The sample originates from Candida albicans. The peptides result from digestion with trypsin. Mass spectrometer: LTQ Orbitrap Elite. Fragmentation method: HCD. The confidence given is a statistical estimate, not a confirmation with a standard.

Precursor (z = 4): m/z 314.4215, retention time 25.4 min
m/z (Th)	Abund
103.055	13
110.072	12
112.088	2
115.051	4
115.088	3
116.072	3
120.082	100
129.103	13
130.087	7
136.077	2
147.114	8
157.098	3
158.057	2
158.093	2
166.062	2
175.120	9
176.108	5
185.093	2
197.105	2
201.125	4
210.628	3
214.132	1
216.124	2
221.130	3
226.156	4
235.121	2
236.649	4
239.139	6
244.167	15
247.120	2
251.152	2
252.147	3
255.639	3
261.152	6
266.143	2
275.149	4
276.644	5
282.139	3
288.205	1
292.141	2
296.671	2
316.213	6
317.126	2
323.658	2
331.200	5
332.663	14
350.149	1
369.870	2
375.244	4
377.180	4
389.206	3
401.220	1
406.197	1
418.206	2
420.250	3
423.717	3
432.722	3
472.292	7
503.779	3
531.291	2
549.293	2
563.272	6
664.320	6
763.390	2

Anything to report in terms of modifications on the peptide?
No.

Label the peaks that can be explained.
110.072  immonium H
112.088  immonium R-NH3
120.082  immonium F
129.103  y1-H2O
130.087  y1-NH3
147.114  y1
157.098  y3-H2O^2
185.093  internal SP
201.125  internal LS
214.132  y4-NH3^2
221.130  a2
226.156  y2-H2O
235.121  internal PH
244.167  y2
331.200  y3
350.149  internal PHD
369.870  y10^3
406.197  b7^2
503.779  y9^2

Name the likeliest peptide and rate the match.
FTGRPHDLSPK
Match confidence: 99%
Not ruled out: nothing close

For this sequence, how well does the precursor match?
The m/z calculates to 314.4202, so the error is +4.2 ppm.

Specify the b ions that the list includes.
b7.

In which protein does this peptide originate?
Holocytochrome c-type synthase (CYC3, A0A1D8PN32), residues 158 to 168.